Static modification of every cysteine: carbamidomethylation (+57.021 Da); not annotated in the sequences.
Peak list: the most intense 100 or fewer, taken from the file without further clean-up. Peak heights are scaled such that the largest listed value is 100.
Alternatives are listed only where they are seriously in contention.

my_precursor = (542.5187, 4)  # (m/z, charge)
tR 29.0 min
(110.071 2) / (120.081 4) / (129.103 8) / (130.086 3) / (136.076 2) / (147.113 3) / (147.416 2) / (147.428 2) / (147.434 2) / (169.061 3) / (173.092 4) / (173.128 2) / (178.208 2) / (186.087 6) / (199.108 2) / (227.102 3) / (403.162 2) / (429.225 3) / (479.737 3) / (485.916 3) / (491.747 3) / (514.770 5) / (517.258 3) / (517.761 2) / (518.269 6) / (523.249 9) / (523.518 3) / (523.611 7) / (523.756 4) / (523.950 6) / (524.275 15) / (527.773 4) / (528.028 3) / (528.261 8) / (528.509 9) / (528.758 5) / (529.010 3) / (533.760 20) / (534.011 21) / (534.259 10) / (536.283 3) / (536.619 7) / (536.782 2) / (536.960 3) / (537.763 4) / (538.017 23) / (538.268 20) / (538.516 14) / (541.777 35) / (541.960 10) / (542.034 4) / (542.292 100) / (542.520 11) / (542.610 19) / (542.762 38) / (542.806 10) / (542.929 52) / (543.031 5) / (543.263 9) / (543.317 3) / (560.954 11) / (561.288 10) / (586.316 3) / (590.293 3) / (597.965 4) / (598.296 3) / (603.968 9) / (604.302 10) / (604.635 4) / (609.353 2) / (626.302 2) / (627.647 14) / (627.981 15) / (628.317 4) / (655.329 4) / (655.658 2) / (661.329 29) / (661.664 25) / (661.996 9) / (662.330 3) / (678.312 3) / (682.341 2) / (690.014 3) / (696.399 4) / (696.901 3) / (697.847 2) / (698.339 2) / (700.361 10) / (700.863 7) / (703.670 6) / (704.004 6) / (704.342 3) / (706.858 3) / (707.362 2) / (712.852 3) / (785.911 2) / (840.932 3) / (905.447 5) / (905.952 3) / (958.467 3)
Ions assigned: 661.329 [y18(3+)] | 661.664 [y18(3+) M+1] | 538.017 [precursor-H2O(4+)] | 538.268 [precursor-NH3(4+)] | 627.981 [y17(3+) M+1] | 538.516 [precursor-NH3(4+) M+1] | 627.647 [y17(3+)] | 542.520 [precursor(4+)] | 560.954 [y15(3+)] | 604.302 [y16(3+) M+1] | 561.288 [y15(3+) M+1] | 603.968 [y16(3+)] | 661.996 [y18(3+) M+2] | 528.509 [y19(4+) M+1] | 528.261 [y19(4+)] | 186.087 [b2] | 905.447 [y16(2+)] | 528.758 [y19(4+) M+2] | 527.773 [y9-H2O(2+)] | 604.635 [y16(3+) M+2] | 628.317 [y17(3+) M+2] | 586.316 [y10(2+)] | 529.010 [y19(4+) M+3] | 905.952 [y16(2+) M+1] | 840.932 [y15(2+)] | 662.330 [y18(3+) M+3] | 169.061 [b2-NH3] | 110.071 [immonium H] | 136.076 [immonium Y]
Candidates, best first:
1. GQTAEGSIDHVYTGSGYRIR, probability 90%
Modified residues: none
Chemical formula: C92H143N29O32
Calculated monoisotopic mass: 2166.0454 Da
Neutral mass: 2166.046 Da

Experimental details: Conditions of this sample: run type: standard. Frag. method: HCD. Source: synthetic peptides.